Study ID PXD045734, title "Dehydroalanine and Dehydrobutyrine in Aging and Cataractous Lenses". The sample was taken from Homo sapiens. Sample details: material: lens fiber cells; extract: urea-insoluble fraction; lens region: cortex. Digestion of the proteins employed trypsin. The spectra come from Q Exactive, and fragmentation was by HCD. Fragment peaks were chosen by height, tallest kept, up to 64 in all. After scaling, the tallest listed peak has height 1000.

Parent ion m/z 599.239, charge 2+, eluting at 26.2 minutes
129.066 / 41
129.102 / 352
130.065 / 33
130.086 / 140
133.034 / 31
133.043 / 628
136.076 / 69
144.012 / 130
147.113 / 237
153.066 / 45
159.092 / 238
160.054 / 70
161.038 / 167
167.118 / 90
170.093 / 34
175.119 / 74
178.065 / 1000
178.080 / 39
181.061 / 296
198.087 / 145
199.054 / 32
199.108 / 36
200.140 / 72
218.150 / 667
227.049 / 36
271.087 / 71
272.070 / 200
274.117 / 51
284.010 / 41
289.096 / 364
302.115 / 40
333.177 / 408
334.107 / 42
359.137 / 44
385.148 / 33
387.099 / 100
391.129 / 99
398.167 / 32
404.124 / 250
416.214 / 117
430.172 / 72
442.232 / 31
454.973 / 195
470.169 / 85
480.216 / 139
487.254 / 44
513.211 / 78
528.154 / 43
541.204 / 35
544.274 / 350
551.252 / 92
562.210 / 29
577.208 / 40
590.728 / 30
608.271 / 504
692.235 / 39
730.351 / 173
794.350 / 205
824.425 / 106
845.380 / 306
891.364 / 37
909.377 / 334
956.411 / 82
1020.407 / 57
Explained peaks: y2 = 218.150; a1 = 133.043; y6 = 608.271; y3 = 333.177; b2 = 289.096; y1-H2O = 129.102; y6-CH4SO = 544.274; y8 = 909.377; y8-CH4SO = 845.380; b3 = 404.124; Imm-W = 159.092; y1 = 147.113; y7 = 794.350; b2-NH3 = 272.070; y7-CH4SO = 730.351; y1-NH3 = 130.086; y4 = 480.216; y4-CH4SO = 416.214; b3-NH3 = 387.099; internal GAM[Oxidation]D = 391.129; y5 = 551.252; internal QDW = 430.172; y2-H2O = 200.140; b2-H2O = 271.087; y9-NH3 = 1020.407; internal DW-CO = 274.117; internal DWG = 359.137; y5-CH4SO = 487.254; internal AM[Oxidation]D = 334.107; internal GA = 129.066; internal DW = 302.115; y8-H2O = 891.364; prec-NH3^2 = 590.728
Top hit: C[Carbamidomethyl]QDWGAM[Oxidation]DAK
Match confidence: 0.99
PTMs: carbamidomethylation on C1 and oxidation on M7 | Molecular formula: C48H72N14O18S2 | Intensity explained: 67% | From protein: Gamma-crystallin C (CRYGC, P07315) | Measured neutral mass: 1196.463 Da